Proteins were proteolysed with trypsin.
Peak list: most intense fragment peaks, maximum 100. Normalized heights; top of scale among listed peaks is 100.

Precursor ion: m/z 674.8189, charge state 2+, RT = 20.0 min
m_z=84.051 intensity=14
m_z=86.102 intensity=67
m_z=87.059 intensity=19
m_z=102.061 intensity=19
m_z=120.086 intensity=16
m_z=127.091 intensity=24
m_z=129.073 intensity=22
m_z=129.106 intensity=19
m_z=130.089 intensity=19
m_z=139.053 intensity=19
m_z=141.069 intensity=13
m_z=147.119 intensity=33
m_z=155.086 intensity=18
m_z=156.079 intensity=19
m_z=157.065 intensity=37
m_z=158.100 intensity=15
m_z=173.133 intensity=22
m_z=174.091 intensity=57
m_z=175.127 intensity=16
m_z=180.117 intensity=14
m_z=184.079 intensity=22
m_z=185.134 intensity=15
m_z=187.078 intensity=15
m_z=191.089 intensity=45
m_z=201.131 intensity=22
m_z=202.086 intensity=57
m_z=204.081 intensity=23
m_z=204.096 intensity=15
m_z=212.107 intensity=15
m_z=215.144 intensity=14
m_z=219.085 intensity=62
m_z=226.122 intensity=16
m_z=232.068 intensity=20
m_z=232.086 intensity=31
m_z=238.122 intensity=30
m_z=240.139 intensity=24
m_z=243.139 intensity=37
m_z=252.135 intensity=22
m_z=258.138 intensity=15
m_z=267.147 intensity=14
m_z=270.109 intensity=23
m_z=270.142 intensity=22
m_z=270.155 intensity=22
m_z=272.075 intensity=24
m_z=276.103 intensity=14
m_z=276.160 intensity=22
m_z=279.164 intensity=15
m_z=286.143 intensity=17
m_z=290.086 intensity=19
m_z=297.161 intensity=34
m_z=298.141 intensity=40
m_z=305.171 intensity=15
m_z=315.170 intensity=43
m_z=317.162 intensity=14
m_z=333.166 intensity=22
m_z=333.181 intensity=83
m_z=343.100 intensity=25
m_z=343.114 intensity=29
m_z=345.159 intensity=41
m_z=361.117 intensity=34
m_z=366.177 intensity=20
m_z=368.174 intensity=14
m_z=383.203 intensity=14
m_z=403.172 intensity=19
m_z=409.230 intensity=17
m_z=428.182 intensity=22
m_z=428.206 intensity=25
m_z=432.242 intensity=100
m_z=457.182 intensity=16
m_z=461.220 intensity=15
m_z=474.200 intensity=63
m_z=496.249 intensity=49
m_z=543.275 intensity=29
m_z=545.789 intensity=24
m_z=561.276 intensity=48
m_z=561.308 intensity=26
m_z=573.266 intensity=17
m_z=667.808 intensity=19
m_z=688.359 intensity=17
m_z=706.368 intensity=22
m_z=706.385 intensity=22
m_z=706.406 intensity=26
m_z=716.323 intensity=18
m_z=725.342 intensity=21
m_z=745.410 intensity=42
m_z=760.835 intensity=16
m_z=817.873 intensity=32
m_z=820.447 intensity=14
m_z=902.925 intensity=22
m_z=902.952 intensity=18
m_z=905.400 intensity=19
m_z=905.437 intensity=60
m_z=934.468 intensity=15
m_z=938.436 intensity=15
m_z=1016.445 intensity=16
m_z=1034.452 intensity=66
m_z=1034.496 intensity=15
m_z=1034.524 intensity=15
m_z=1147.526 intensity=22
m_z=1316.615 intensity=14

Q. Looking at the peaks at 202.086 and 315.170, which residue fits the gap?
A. The separation is 113.084, consistent with leucine or isoleucine (L/I) at residue mass 113.084.

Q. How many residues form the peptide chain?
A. 12 residues long.

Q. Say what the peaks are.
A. 276.160: y2 +EK | 333.181: y3 +G | 432.242: y4 +V | 561.276: y5 +E | 745.410: y7 +AI | 905.437: y8 +C(cam) | 1034.496: y9 +E | 1147.526: y10 +L | 202.086: b2 +NS | 315.170: b3 +L | 1016.445: b9 | 130.089: y1-NH3 | 258.138: y2-H2O | 543.275: y5-H2O | 184.079: b2-H2O | 297.161: b3-H2O | 298.141: b3-NH3 | 174.091: a2 | 286.143: int. EVG | 345.159: int. C(cam)AI | 361.117: int. EC(cam)A | 403.172: int. LEC(cam) | 474.200: int. LEC(cam)A

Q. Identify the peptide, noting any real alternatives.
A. NSLEC(cam)AIEVGEK
Reliability: 0.99
Alternatives: none

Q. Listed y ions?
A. y2, y3, y4, y5, y7, y8, y9 and y10.

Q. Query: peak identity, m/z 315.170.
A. The ion b3 accounts for m/z 315.170: the first 3 residues (NSL), charge 1+.

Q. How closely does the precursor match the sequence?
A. The calculated m/z equals 674.8243; accordingly, the error equals -8.0 ppm.

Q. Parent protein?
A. Isoleucine--tRNA ligase (ileS, A0ABD7CE58, Helicobacter pylori), residues 845 to 856.